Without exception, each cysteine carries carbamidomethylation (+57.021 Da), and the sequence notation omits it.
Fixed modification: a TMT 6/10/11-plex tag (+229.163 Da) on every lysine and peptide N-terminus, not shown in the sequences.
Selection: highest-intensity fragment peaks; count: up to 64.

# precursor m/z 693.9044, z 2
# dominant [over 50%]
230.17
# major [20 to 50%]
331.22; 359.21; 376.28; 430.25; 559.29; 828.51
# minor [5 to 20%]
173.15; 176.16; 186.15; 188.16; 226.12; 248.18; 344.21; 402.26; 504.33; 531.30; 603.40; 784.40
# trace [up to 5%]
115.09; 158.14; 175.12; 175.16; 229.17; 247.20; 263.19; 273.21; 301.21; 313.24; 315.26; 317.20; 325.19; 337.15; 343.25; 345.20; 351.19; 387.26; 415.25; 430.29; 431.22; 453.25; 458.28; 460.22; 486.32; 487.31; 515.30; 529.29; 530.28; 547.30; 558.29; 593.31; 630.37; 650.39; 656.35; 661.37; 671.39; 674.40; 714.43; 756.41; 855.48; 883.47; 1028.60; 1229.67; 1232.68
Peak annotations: 376.28 [y1 +K]; 504.33 [y2 +Q]; 603.40 [y3 +V]; 828.51 [y5 +PQ]; 1028.60 [y7 +AE]; 359.21 [b1 +E]; 430.25 [b2 +A]; 559.29 [b3 +E]; 656.35 [b4 +P]; 784.40 [b5 +Q]; 883.47 [b6 +V]; 486.32 [y2-H2O]; 487.31 [y2-NH3]; 714.43 [y4-NH3]; 331.22 [a1]; 402.26 [a2]; 531.30 [a3]; 756.41 [a5]; 855.48 [a6]; 226.12 [internal-PQ]; 325.19 [internal-PQV]; 453.25 [internal-PQVQ]; 230.17 [tag ion]
Candidate: EAEPQVQK - near certain
PTMs: only the fixed ones
Elemental formula: C55[13C]8H105N13[15N]2O19
Monoisotopic mass: 1385.7920 Da
Mass error: +1.6 ppm
Cleavages seen: 7 of 7
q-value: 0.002
Observed mass: 1385.794 Da
Specificity: one end was not made by the enzyme
Residues the ladder does not order: none

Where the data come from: Sample: Emiliania huxleyi. Protease used: trypsin. Instrument: Q Exactive HF (fragmentation by HCD).